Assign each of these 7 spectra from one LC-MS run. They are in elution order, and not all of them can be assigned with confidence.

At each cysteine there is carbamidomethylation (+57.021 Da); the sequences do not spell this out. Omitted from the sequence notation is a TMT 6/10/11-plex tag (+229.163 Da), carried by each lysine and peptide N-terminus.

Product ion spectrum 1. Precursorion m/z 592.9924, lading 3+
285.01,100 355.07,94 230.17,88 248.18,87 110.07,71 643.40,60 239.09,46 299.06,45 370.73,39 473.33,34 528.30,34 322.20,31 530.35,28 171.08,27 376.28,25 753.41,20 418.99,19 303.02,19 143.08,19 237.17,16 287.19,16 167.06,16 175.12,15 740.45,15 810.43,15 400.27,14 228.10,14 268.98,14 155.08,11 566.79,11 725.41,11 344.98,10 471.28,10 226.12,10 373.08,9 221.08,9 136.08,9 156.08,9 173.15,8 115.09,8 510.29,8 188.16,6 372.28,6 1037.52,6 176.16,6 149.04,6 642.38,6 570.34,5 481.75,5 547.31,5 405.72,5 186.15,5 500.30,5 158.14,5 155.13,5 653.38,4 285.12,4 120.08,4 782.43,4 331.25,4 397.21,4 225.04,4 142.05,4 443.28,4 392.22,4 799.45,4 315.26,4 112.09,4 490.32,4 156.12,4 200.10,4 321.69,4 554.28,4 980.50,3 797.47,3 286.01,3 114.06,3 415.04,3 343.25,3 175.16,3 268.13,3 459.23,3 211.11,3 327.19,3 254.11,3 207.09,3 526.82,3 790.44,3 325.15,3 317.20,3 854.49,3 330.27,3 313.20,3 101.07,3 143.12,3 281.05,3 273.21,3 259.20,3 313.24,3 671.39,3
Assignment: GPSGPQGP(+15.99)GGPP(+15.99)GPK
P(correct): 90%
Elemental formula: C72[13C]8H127N19[15N]2O24
Error: -1.0 ppm
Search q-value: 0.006
Measured neutral mass: 1775.955 Da
Residues the ladder does not order: P2-S3, P5-Q6
Marked peaks: [(376.28, "y1"), (473.33, "y2"), (237.17, "y2(2+)"), (530.35, "y3"), (643.40, "y4"), (322.20, "y4(2+)"), (740.45, "y5"), (370.73, "y5(2+)"), (797.47, "y6"), (854.49, "y7"), (287.19, "b1"), (471.28, "b3"), (528.30, "b4"), (753.41, "b6"), (810.43, "b7"), (980.50, "b9"), (1037.52, "b10"), (510.29, "b4-H2O"), (259.20, "a1"), (443.28, "a3"), (500.30, "a4"), (725.41, "a6"), (782.43, "a7"), (228.10, "internal GP(+15.99)G"), (268.13, "internal GPP(+15.99)"), (285.12, "internal GP(+15.99)GG"), (325.15, "internal P(+15.99)GGP"), (101.07, "immonium Q"), (230.17, "intact tag")]

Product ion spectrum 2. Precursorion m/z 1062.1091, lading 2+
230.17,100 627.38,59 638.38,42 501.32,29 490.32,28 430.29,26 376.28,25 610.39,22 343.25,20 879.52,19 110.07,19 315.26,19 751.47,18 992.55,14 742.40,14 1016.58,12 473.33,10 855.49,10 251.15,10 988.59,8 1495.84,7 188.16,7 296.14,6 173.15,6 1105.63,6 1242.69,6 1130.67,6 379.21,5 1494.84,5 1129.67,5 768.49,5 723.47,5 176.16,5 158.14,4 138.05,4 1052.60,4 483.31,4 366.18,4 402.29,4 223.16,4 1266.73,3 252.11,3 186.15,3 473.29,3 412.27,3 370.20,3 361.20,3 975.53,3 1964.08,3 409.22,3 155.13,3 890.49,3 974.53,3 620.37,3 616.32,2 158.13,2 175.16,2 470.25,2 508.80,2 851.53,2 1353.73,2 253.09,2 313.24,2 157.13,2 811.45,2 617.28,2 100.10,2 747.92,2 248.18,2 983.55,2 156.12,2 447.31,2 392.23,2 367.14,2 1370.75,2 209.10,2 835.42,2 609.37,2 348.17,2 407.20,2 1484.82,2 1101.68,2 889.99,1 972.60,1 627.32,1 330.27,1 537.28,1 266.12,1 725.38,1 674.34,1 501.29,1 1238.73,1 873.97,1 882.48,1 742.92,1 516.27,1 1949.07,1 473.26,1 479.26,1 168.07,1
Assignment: ISAHLQHLHLDHNK at M+2
P(correct): 99%
Elemental formula: C89[13C]8H155N27[15N]2O24
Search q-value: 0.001
Measured neutral mass: 2122.204 Da (M+2 peak)
Residues the ladder does not order: none
Marked peaks: [(376.28, "y1"), (490.32, "y2"), (627.38, "y3"), (742.40, "y4"), (855.49, "y5"), (992.55, "y6"), (1105.63, "y7"), (1242.69, "y8"), (1370.75, "y9"), (889.99, "y13(2+)"), (343.25, "b1"), (430.29, "b2"), (501.32, "b3"), (638.38, "b4"), (751.47, "b5"), (879.52, "b6"), (1016.58, "b7"), (508.80, "b7(2+)"), (1129.67, "b8"), (1266.73, "b9"), (1494.84, "b11"), (747.92, "b11(2+)"), (473.29, "y2-NH3"), (609.37, "y3-H2O"), (725.38, "y4-NH3"), (974.53, "y6-H2O"), (1353.73, "y9-NH3"), (412.27, "b2-H2O"), (483.31, "b3-H2O"), (620.37, "b4-H2O"), (315.26, "a1"), (402.29, "a2"), (473.33, "a3"), (610.39, "a4"), (723.47, "a5"), (851.53, "a6"), (988.59, "a7"), (1101.68, "a8"), (1238.73, "a9"), (1052.60, "precursor-NH3(2+)"), (209.10, "internal AH"), (223.16, "internal HL-CO"), (251.15, "internal HL"), (252.11, "internal HN"), (253.09, "internal DH"), (266.12, "internal QH"), (296.14, "internal SAH"), (366.18, "internal HLD"), (367.14, "internal DHN"), (379.21, "internal HLQ"), (409.22, "internal SAHL"), (479.26, "internal LHLD"), (501.29, "internal HLHL"), (516.27, "internal HLQH"), (110.07, "immonium H"), (230.17, "intact tag"), (890.49, "y13(2+) iso1"), (975.53, "y6-H2O iso1"), (1130.67, "b8 iso1"), (1495.84, "b11 iso1")]

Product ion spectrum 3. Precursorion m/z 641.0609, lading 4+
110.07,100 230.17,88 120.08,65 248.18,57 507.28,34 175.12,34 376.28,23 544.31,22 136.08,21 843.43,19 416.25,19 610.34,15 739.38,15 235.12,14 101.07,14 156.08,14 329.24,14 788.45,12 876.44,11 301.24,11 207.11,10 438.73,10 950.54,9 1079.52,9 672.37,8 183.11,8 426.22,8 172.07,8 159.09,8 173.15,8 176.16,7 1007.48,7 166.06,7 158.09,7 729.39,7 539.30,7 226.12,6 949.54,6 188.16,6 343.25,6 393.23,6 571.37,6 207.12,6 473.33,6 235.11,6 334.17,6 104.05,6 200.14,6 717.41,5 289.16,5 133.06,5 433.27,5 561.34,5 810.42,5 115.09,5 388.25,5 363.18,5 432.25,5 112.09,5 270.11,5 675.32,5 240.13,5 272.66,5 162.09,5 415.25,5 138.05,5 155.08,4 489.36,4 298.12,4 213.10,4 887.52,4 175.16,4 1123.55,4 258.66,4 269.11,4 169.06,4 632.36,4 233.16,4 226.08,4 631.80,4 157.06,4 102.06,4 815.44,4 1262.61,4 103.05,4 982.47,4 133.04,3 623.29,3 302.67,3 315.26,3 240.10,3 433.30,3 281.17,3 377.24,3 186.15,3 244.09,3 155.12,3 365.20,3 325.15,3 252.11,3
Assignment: WQQGNIFSCSVM(+15.99)HEALHNR at M+2
P(correct): 99%
Elemental formula: C107[13C]4H168N33[15N]O32S2
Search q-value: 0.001
Measured neutral mass: 2560.214 Da (M+2 peak)
Residues the ladder does not order: I6-M12
Marked peaks: [(175.12, "y1"), (289.16, "y2"), (426.22, "y3"), (539.30, "y4"), (610.34, "y5"), (739.38, "y6"), (876.44, "y7"), (438.73, "y7(2+)"), (416.25, "b1"), (544.31, "b2"), (672.37, "b3"), (729.39, "b4"), (843.43, "b5"), (158.09, "y1-NH3"), (388.25, "a1"), (815.44, "a5"), (101.07, "immonium Q"), (102.06, "immonium E"), (104.05, "immonium M"), (110.07, "immonium H"), (112.09, "immonium R-NH3"), (120.08, "immonium F"), (133.04, "immonium C(cam)"), (159.09, "immonium W"), (230.17, "intact tag")]

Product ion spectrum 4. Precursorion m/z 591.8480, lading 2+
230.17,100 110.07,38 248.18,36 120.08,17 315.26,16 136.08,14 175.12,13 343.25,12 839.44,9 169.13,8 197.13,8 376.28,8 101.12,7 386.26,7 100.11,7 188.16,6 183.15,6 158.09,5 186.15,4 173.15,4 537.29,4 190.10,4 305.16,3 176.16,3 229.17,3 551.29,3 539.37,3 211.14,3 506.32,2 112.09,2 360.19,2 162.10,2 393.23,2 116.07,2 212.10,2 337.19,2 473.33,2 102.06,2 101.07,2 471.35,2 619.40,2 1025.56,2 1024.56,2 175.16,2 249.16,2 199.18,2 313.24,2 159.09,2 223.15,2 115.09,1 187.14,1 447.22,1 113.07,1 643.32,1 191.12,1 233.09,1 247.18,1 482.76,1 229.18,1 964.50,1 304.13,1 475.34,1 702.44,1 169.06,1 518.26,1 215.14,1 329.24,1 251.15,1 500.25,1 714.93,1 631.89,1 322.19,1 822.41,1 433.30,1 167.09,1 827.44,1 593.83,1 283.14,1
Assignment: IPVYSAFR at M+1
P(correct): 65%
Measured neutral mass: 1181.681 Da (M+1 peak)
Marked peaks: [(175.12, "y1"), (322.19, "y2"), (643.32, "y5"), (839.44, "y7"), (343.25, "b1"), (539.37, "b3"), (702.44, "b4"), (158.09, "y1-NH3"), (305.16, "y2-NH3"), (822.41, "y7-NH3"), (315.26, "a1"), (360.19, "internal PVY"), (447.22, "internal PVYS"), (518.26, "internal PVYSA"), (112.09, "immonium R-NH3"), (120.08, "immonium F"), (136.08, "immonium Y"), (230.17, "intact tag")]

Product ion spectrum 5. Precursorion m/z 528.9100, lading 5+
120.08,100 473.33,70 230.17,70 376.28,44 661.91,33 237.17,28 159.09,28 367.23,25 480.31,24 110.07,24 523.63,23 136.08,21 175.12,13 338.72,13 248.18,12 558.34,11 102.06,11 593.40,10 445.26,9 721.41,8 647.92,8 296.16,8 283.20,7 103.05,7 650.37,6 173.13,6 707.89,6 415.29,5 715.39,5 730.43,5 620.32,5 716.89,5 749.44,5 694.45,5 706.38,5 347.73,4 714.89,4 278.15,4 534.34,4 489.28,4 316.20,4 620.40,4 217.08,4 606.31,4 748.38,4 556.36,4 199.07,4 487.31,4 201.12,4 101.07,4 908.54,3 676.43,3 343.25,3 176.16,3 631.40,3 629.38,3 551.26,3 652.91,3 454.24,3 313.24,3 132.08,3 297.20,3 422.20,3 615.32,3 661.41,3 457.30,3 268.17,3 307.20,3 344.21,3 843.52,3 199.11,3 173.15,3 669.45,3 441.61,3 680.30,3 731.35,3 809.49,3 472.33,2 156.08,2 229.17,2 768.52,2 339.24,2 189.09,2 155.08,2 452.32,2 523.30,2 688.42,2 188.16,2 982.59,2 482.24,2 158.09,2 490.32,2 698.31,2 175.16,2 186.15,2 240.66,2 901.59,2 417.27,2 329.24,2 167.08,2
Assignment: HIITVDGKPPTWSEFPK at M+1
P(correct): 99%
Elemental formula: C116[13C]12H198N25[15N]3O31
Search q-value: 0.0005
Measured neutral mass: 2639.514 Da (M+1 peak)
Residues the ladder does not order: V5-D6, G7-K8, P9-T11, W12-S13
Marked peaks: [(376.28, "y1"), (473.33, "y2"), (237.17, "y2(2+)"), (620.40, "y3"), (749.44, "y4"), (367.23, "b1"), (480.31, "b2"), (240.66, "b2(2+)"), (593.40, "b3"), (297.20, "b3(2+)"), (694.45, "b4"), (347.73, "b4(2+)"), (908.54, "b6"), (661.91, "b8(2+)"), (441.61, "b8(3+)"), (809.49, "b11(2+)"), (676.43, "b4-H2O"), (338.72, "b4-H2O(2+)"), (652.91, "b8-H2O(2+)"), (339.24, "a1"), (452.32, "a2"), (173.13, "internal TV-CO"), (189.09, "internal SE-CO"), (199.07, "internal SE-H2O"), (199.11, "internal PT"), (201.12, "internal TV"), (217.08, "internal SE"), (278.15, "internal PPT-H2O"), (296.16, "internal PPT"), (415.29, "internal GK"), (482.24, "internal PPTW"), (629.38, "internal VDGK"), (698.31, "internal PPTWSE"), (102.06, "immonium E"), (110.07, "immonium H"), (120.08, "immonium F"), (159.09, "immonium W"), (230.17, "intact tag")]

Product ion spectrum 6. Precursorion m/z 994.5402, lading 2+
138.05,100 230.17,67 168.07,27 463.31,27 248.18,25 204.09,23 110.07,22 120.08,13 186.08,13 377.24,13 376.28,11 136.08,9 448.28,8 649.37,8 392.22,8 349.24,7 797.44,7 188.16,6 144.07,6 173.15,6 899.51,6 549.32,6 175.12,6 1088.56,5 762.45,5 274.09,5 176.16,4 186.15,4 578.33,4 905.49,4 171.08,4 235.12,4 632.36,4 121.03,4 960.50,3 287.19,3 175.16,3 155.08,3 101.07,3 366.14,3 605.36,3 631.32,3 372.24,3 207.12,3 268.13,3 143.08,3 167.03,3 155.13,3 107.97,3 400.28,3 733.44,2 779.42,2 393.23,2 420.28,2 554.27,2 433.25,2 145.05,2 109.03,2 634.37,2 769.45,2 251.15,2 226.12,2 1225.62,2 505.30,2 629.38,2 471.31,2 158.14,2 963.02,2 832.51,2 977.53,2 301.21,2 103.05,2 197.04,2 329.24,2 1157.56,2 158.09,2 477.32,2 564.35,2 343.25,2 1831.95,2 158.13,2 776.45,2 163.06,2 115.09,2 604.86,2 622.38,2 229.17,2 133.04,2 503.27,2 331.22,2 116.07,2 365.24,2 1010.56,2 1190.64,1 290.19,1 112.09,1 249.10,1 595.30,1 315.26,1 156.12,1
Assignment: FATTFYQHLADSK at M+1
P(correct): 99%
Elemental formula: C87[13C]8H141N19[15N]2O25
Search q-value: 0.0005
Measured neutral mass: 1987.066 Da (M+1 peak)
Residues the ladder does not order: T4-F5
Marked peaks: [(376.28, "y1"), (463.31, "y2"), (578.33, "y3"), (649.37, "y4"), (762.45, "y5"), (899.51, "y6"), (1190.64, "y8"), (377.24, "b1"), (448.28, "b2"), (549.32, "b3"), (797.44, "b5"), (960.50, "b6"), (1088.56, "b7"), (1225.62, "b8"), (632.36, "b4-H2O"), (779.42, "b5-H2O"), (349.24, "a1"), (420.28, "a2"), (769.45, "a5"), (101.07, "immonium Q"), (110.07, "immonium H"), (120.08, "immonium F"), (136.08, "immonium Y"), (230.17, "intact tag")]

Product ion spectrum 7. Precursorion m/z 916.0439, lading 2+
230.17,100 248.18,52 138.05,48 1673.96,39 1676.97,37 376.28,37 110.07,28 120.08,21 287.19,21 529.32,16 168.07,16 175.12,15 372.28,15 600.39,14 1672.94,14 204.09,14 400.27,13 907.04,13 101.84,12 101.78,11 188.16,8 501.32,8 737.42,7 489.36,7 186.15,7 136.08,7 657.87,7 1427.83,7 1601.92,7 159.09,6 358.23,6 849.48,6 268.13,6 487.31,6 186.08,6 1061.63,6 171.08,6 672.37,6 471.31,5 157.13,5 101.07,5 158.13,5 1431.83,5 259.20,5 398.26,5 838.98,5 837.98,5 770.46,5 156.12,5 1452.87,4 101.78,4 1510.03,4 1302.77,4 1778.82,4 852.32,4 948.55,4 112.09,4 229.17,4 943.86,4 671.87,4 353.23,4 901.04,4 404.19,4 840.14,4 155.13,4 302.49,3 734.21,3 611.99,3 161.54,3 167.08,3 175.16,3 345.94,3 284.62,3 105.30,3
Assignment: none found
Measured neutral mass: 1830.073 Da

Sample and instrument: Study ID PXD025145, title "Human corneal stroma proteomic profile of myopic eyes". Organism: Homo sapiens. Sample details: run type: fraction series; material: corneal stroma tissue (surgical lenticule); clinical group: myopia; tmt channels: low myopia (3 pools) and high myopia (3 pools); fraction: fraction 14. Protease used: trypsin. How were the spectra acquired? On Q Exactive, using HCD.